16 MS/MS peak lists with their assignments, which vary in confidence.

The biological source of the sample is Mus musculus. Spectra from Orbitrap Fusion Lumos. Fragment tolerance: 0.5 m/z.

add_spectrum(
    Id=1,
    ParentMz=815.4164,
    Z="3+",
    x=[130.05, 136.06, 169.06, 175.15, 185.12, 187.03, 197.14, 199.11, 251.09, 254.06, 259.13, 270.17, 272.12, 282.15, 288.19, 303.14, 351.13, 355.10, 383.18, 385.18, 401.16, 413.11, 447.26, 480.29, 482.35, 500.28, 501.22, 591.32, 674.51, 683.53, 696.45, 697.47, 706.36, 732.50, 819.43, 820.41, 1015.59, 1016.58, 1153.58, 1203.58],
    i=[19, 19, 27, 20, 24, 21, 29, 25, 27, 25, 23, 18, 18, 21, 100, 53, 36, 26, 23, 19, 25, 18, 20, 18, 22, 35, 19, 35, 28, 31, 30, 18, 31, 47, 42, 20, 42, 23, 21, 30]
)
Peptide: not identified

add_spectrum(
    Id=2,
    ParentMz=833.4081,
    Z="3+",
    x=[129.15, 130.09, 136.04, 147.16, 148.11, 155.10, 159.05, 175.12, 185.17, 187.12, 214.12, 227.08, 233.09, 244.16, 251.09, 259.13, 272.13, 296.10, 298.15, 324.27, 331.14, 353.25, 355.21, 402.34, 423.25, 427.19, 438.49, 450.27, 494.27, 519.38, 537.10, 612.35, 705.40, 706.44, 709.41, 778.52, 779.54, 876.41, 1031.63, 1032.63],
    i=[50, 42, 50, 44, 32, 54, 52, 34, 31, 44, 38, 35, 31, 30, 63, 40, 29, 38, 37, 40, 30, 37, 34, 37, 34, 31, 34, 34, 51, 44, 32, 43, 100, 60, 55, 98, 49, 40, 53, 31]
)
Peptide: HWVAPGGPYSSETPGVPS[Phospho]PIAALK (0.98)
Modified residues: phosphorylation on S18; Elemental formula: C112H169N28O35P; Taxon: Mus musculus; Residues the ladder does not order: H1-W2, P5-G7, P8-V16, P17-S18, P19-I20, A22-L23
Marked peaks: y(1)-H2O at 129.15, Y immonium at 136.04, y(1) at 147.16, W immonium at 159.05, a(2) or b(5)++ at 296.10, b(2) at 324.27, y(3) at 331.14, b(7)++ at 353.25, y(4) at 402.34, b(3) at 423.25, b(4) at 494.27, y(6) at 612.35, b(7) at 705.40, b(7) isotope at 706.44, y(8)-H3PO4 at 778.52, y(8) at 876.41, y(11)-H3PO4 at 1031.63

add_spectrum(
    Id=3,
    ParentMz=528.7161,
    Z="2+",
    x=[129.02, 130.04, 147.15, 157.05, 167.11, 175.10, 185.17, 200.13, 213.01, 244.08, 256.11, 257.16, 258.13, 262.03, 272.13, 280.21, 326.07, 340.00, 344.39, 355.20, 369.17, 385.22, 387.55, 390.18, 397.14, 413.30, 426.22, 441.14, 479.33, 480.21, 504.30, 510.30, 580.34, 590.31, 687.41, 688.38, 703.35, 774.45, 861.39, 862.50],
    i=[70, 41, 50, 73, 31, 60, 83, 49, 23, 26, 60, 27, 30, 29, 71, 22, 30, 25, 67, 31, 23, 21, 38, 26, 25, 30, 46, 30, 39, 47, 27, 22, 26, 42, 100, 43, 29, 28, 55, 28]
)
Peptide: S[Phospho]SDPSLNEK (0.60); else SS[Phospho]DPSLNEK (0.35)
Positional isomers that this scan does not fully resolve.
Taxon: Mus musculus
Marked peaks under the best match: y(1) at 147.15, b(2)-H3PO4 at 157.05, b(3)-H3PO4 at 272.13, y(6)++ at 344.39, b(4)-H3PO4 at 369.17, y(3) at 390.18, parent-H3PO4++ at 480.21, y(5) at 590.31, y(6) at 687.41, y(6) isotope at 688.38

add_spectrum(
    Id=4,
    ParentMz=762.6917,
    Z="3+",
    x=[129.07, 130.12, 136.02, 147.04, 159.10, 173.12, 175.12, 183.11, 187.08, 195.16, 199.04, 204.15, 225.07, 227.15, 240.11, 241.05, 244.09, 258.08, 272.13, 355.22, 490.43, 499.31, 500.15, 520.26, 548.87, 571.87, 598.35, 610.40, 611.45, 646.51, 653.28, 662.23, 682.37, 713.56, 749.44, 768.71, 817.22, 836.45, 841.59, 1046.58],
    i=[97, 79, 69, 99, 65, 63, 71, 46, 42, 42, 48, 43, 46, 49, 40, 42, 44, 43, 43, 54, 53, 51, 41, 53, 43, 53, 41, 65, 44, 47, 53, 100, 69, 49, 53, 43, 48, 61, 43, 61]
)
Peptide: no confident match

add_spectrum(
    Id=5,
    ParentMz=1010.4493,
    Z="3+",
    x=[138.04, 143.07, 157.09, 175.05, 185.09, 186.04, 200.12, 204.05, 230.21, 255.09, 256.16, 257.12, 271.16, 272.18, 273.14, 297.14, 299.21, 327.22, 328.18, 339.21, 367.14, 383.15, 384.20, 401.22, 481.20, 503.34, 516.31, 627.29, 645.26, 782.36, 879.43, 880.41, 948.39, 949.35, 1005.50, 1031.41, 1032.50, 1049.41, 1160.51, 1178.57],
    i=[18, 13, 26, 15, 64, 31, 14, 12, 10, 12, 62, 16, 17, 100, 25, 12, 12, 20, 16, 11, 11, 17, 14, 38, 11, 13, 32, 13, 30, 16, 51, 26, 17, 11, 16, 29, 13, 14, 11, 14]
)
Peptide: none found

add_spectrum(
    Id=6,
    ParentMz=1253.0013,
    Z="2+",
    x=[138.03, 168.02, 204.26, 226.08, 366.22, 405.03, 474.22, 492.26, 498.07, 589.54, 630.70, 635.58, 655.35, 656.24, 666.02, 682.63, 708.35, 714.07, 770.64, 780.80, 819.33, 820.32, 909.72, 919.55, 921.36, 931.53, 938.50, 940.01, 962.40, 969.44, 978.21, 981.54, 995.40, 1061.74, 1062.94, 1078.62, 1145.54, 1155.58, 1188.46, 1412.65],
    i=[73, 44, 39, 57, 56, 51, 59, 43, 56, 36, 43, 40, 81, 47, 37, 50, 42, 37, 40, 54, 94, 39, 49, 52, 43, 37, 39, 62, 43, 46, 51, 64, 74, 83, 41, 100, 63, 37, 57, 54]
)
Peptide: unassigned

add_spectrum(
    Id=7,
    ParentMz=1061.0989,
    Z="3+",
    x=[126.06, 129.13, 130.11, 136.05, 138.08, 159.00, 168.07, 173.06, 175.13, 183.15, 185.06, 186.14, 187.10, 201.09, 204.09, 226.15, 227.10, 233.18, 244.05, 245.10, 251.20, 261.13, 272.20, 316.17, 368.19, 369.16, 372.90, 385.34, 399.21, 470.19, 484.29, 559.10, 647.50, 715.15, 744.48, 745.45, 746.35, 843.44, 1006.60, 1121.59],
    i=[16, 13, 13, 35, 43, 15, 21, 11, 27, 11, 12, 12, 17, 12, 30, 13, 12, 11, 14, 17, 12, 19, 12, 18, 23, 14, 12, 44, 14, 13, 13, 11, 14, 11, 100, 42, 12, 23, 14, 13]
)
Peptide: none found

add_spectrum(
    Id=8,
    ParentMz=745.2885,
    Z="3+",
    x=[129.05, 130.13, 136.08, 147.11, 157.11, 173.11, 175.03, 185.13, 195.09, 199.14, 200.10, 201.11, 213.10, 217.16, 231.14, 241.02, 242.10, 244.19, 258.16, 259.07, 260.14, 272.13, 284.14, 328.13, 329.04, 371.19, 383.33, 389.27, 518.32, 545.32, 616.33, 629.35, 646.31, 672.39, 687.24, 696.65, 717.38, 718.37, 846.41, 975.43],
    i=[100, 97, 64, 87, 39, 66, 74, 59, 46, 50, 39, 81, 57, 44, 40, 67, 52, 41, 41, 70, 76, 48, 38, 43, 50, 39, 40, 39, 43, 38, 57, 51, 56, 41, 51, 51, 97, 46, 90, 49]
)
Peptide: AESSDS[Phospho]GAESEEEEAQEELK (0.30); else AESS[Phospho]DSGAESEEEEAQEELK (0.25); else AES[Phospho]SDSGAESEEEEAQEELK (0.25); else AESSDSGAES[Phospho]EEEEAQEELK (0.10)
Positional isomers that this scan does not fully resolve.
Taxon: Mus musculus
Marked peaks under the best match: y(1)-H2O at 129.05, y(1) at 147.11, a(2) at 173.11, b(2) at 201.11, y(2) or a(3) at 260.14, y(3) at 389.27, y(4) at 518.32, y(5) at 646.31, b(8)-H3PO4 at 687.24, y(6) at 717.38, y(6) isotope at 718.37, y(7) at 846.41, y(8) at 975.43

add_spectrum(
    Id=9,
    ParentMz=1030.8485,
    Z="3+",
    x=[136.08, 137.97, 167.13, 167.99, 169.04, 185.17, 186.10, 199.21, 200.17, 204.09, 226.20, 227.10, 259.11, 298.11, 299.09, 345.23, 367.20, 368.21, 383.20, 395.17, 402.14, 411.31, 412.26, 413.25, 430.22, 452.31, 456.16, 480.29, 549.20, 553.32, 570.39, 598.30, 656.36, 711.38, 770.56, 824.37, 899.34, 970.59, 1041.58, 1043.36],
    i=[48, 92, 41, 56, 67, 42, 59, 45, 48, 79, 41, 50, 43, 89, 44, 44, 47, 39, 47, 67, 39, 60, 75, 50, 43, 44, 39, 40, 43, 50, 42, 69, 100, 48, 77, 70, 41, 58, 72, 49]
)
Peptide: unassigned

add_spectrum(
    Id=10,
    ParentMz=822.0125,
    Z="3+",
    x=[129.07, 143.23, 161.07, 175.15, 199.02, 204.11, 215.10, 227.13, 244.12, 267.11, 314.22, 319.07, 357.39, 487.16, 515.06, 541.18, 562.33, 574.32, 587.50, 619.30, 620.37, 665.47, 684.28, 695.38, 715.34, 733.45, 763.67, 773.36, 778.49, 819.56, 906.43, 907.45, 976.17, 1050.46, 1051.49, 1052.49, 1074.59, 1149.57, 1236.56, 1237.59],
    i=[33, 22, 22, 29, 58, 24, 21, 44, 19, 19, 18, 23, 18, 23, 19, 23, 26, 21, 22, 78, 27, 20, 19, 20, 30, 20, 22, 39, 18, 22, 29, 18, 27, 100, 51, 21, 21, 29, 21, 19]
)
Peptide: unknown

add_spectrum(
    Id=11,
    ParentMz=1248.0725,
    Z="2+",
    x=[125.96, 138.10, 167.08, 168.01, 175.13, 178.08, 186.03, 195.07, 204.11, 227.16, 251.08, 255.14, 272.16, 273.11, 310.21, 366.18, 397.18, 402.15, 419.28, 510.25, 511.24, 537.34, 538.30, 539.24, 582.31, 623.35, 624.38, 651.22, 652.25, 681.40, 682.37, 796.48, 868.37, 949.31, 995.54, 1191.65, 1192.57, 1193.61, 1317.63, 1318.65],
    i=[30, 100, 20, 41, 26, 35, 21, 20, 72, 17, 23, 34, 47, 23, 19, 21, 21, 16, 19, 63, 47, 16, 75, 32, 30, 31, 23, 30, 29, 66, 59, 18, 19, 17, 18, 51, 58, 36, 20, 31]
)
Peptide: unassigned

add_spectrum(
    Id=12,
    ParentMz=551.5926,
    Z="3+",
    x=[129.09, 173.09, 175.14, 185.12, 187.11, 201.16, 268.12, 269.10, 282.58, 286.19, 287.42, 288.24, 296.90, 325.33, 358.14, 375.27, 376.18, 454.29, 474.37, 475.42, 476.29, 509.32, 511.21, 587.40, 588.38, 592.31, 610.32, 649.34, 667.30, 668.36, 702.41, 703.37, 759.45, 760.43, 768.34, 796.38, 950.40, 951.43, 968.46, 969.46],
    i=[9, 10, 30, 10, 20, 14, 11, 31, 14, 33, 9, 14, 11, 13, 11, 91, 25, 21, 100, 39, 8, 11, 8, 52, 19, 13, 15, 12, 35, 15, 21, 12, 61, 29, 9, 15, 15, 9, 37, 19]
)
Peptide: ERPGS[Phospho]TGEGDLVSLR (0.50); else ERPGST[Phospho]GEGDLVSLR (0.50)
Positional isomers that this scan does not fully resolve.
Taxon: Mus musculus
Marked peaks under the best match: y(1) at 175.14, b(2)-H2O at 268.12, b(2)-NH3 at 269.10, b(2) at 286.19, y(2) at 288.24, y(3)-NH3 at 358.14, y(3) at 375.27, y(3) isotope at 376.18, y(4) at 474.37, y(4) isotope at 475.42, b(5)-H3PO4 at 509.32, y(5) at 587.40, y(5) isotope at 588.38, b(6)-H3PO4 at 610.32, b(7)-H3PO4 at 667.30, b(7)-H3PO4 isotope at 668.36, y(6) at 702.41, y(6) isotope at 703.37, y(7) at 759.45, y(7) isotope at 760.43, b(8)-H3PO4 at 796.38, b(10)-H3PO4 at 968.46, b(10)-H3PO4 isotope at 969.46

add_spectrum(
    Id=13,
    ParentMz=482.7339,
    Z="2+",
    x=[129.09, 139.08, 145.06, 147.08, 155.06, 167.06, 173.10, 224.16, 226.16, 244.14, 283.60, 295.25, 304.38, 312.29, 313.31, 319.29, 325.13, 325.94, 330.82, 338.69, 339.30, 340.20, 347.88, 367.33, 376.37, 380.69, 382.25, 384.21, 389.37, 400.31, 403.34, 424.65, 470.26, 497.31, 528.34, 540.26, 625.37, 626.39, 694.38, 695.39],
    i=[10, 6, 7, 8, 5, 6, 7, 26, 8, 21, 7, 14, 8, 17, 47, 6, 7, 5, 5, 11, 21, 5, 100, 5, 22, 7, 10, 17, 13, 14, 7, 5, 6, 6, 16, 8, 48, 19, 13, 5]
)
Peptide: ATS[Phospho]PQRPK (0.99)
Modified residues: phosphorylation on S3; Elemental formula: C37H66N13O15P; Taxon: Mus musculus; Residues the ladder does not order: A1-T2
Marked peaks: y(1)-H2O at 129.09, a(2) at 145.06, y(1) at 147.08, b(2)-H2O at 155.06, b(2) at 173.10, y(2)-H2O at 226.16, y(2) at 244.14, b(6)-H3PO4++ at 312.29, y(5)++ at 313.31, b(4)-H3PO4 at 339.30, y(6)-H3PO4++ at 347.88, y(3)-H2O at 382.25, y(3) at 400.31, y(4) at 528.34, y(5) at 625.37, y(5) isotope at 626.39, y(6)-H3PO4 at 694.38, y(6)-H3PO4 isotope at 695.39

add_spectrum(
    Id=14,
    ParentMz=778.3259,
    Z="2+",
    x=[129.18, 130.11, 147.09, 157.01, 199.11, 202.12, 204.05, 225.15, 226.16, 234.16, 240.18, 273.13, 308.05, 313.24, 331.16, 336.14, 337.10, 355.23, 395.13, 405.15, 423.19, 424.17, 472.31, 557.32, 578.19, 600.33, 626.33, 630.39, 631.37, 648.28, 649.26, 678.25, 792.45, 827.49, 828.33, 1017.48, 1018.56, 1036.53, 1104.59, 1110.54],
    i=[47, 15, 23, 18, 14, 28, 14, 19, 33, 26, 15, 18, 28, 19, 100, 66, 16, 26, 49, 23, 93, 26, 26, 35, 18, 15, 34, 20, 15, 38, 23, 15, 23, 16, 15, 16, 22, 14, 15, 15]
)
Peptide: [Gln->pyro-Glu]-QSHSPQPS[Phospho]SPEPSK (0.75); else [Gln->pyro-Glu]-QSHS[Phospho]PQPSSPEPSK (0.10); else [Gln->pyro-Glu]-QSHSPQPSS[Phospho]PEPSK (0.10)
Positional isomers that this scan does not fully resolve.
Taxon: Mus musculus
Marked peaks under the best match: y(1)-H2O at 129.18, y(1) at 147.09, b(2) at 199.11, y(2) at 234.16, a(3) at 308.05, y(3)-H2O at 313.24, y(3) at 331.16, b(3) at 336.14, a(4) at 395.13, b(4)-H2O at 405.15, b(4) at 423.19, b(4) isotope at 424.17, y(5) at 557.32, y(6)-H2O at 626.33, y(12)-H3PO4++ or b(6)-H2O at 630.39, b(6) at 648.28, y(9) at 1036.53

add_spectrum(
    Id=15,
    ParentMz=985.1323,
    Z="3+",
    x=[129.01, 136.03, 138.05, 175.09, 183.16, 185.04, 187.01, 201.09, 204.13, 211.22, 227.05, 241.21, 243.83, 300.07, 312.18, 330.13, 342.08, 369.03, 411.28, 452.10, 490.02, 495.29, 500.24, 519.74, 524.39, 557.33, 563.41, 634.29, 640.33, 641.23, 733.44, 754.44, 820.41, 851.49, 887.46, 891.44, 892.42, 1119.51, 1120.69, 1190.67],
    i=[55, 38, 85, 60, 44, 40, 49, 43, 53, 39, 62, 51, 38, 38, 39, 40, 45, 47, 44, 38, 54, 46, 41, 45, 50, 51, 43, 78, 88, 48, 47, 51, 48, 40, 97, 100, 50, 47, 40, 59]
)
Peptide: none found

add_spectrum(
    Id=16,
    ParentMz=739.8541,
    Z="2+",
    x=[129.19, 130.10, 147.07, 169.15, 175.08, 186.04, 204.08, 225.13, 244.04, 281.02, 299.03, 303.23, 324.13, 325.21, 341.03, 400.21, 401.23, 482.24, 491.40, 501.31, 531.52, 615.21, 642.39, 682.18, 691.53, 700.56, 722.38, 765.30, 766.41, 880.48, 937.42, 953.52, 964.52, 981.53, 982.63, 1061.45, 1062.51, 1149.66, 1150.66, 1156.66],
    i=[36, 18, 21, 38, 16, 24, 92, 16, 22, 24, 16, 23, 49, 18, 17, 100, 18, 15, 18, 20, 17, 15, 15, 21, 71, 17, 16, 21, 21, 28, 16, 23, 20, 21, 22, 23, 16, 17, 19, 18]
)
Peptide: RS[Phospho]PTENVNTPVGK (0.70); else RSPT[Phospho]ENVNTPVGK (0.30)
Positional isomers that this scan does not fully resolve.
Taxon: Mus musculus
Marked peaks under the best match: a(1) at 129.19, y(1) at 147.07, y(2)-H2O at 186.04, y(2) at 204.08, y(3) at 303.23, b(2) at 324.13, y(4) at 400.21, y(4) isotope at 401.23, b(9)-H3PO4++ at 491.40, y(5) at 501.31, y(6) at 615.21, b(6) at 765.30, b(7)-H3PO4 at 766.41, b(8)-H3PO4 at 880.48, b(9)-H3PO4 at 981.53, b(9)-H2O at 1061.45, b(9)-H2O isotope at 1062.51